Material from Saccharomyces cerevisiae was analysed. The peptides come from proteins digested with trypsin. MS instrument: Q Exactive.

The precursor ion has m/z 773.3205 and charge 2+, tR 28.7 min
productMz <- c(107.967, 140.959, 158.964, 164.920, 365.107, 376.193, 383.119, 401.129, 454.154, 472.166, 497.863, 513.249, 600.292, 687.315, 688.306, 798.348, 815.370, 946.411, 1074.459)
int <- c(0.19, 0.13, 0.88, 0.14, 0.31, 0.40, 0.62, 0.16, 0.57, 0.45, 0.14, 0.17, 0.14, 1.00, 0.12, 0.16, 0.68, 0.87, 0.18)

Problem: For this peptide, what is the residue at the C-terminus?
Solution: It is arginine (R).

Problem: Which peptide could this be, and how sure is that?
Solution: {"[Gln->pyro-Glu]-QDSSAQMQSSHSNR": "very strong, 99%"}

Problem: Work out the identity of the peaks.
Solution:
y3 376.193
b4-H2O 383.119
b4 401.129
b5-H2O 454.154
b5 472.166
y4 513.249
y5 600.292
y6 687.315
y7-NH3 798.348
y7 815.370
y8 946.411
y9 1074.459

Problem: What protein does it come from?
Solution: Chromatin structure-remodeling complex protein RSC3 (RSC3, Q06639), residues 209 to 222.

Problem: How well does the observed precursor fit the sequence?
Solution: The theoretical value, m/z 773.3210, yields a relative error of -0.6 ppm.

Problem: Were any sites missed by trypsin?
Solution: No site was missed.

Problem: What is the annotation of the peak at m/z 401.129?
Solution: m/z 401.129 is due to b4, that is, the first 4 residues (QDSS), charge 1+.